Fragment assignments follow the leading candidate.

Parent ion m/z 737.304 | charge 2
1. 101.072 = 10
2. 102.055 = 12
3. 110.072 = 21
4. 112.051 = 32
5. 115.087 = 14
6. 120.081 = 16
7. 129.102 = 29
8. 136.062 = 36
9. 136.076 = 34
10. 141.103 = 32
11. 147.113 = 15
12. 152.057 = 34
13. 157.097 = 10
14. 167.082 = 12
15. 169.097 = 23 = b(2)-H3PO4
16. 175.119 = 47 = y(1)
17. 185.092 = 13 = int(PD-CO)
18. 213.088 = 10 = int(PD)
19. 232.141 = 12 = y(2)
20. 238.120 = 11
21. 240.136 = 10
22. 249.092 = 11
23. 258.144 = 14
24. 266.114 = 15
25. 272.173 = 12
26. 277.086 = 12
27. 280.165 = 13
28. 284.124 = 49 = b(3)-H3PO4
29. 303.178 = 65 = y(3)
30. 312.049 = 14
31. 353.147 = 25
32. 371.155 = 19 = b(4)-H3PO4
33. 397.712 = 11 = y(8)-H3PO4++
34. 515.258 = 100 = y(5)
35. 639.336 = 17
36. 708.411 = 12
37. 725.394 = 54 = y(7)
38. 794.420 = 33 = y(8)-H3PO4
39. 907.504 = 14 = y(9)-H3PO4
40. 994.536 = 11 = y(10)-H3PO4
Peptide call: S(ph)VDSLS(ph)PIPDAGR
Probability correct: 98%
Other contenders: nothing close
Molecular formula: C55H94N16O27P2
Theoretical neutral mass: 1472.5950 Da
Intensity explained: 49%
Backbone bonds with an ion: 5 of 12
Measured neutral mass: 1472.593 Da

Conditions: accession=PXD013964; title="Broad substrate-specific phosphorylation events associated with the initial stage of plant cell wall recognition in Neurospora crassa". The sample was prepared from Neurospora crassa. Experimental condition: strain: FGSC 2489; genotype: wild type; medium: Vogel's salts, pre-grown on 2% sucrose; treatment: D-glucose; dose: 2 mM; time: 2 minute; extract: IMAC phosphopeptide enrichment. Mass spectrometer used: Q Exactive.